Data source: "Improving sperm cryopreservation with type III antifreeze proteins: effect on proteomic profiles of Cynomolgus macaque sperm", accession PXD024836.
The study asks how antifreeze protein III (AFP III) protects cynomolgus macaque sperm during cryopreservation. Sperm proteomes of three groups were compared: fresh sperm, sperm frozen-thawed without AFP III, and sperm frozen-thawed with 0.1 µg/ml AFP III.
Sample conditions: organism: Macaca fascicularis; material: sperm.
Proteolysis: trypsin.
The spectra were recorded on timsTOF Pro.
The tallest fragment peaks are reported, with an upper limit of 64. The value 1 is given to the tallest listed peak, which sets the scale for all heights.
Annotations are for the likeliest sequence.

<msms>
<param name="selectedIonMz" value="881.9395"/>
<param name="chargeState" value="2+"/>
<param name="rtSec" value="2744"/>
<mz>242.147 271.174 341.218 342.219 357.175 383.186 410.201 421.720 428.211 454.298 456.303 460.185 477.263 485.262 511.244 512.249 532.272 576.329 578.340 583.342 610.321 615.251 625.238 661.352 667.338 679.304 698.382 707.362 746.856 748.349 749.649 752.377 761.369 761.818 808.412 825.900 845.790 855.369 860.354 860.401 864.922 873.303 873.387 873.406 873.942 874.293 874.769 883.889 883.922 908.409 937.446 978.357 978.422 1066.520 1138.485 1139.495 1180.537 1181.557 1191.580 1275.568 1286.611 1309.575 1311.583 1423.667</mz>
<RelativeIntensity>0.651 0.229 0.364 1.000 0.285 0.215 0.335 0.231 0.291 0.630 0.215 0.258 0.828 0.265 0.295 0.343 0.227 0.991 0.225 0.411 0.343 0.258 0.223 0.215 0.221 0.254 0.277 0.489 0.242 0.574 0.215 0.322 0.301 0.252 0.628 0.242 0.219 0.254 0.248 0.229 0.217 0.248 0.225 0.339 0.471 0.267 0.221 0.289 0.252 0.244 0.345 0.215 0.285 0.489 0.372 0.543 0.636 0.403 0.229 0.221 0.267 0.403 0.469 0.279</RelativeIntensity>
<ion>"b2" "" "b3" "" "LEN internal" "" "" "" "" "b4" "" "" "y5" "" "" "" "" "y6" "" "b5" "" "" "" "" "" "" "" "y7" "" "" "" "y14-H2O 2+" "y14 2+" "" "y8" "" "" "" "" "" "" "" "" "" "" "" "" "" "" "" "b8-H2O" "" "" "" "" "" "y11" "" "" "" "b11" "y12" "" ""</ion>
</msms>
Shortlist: {"LQVLENEETMVSSVGK": 0.99}
Modifications: none
Monoisotopic mass: 1761.8819 Da
Mass error: -9.9 ppm
Backbone bonds with an ion: 8 of 15
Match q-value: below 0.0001
Neutral mass: 1761.864 Da
Order taken from the database: L1-Q2, N6-E8, S12-K16